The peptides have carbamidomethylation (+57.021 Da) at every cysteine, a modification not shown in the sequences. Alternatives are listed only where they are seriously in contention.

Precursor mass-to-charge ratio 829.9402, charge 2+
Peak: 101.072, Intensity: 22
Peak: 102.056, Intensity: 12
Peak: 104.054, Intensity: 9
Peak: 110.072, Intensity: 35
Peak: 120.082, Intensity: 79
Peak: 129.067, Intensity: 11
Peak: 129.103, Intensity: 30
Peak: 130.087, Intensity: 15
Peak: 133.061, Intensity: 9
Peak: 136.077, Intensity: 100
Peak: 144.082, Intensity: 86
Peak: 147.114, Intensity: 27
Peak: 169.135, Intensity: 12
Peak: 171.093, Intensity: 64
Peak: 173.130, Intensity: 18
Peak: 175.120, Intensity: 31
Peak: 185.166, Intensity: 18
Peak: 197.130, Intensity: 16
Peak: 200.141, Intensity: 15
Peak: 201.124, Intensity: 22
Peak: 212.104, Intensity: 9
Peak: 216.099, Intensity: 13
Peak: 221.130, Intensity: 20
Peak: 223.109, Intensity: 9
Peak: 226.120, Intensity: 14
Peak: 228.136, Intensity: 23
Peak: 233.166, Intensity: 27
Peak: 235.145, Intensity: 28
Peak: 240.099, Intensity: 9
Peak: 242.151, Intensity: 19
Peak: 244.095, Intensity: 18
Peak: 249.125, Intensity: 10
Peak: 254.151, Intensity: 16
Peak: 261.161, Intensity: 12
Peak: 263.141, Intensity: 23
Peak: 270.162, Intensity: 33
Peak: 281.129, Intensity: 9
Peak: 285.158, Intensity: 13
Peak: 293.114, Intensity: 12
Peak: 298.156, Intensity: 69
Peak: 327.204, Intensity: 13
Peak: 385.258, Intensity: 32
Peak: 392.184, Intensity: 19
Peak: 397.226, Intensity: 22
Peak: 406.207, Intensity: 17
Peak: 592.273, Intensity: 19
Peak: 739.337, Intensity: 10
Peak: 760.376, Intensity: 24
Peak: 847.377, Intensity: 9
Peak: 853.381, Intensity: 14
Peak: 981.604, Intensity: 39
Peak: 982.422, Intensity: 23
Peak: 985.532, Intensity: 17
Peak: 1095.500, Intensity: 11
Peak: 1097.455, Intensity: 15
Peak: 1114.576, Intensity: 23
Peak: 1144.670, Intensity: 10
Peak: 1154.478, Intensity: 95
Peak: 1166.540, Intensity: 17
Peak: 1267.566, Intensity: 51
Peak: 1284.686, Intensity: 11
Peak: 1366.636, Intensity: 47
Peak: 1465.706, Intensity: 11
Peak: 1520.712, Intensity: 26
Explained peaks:
ion	m/z
immonium E	102.056
immonium F	120.082
y1	175.120
a2	233.166
b2	261.161
y3	385.258
y8	985.532
y9	1114.576
y11	1284.686
Peptide: FLNGLECNINVPIR, strong
Chemical formula: C73H119N21O21S
Error: +2.9 ppm
Explained intensity: 15%
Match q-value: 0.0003
Precursor neutral mass: 1657.866 Da
Stretches of unproven order: F1-L2, G4-L5, C7-V11, P12-I13

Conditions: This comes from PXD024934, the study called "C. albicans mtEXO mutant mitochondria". Species of origin: Candida albicans. Conditions of this sample: material: isolated mitochondria; extract: FASP trypsin digest. Digest: trypsin. Instrument and fragmentation method: LTQ Orbitrap Elite, HCD.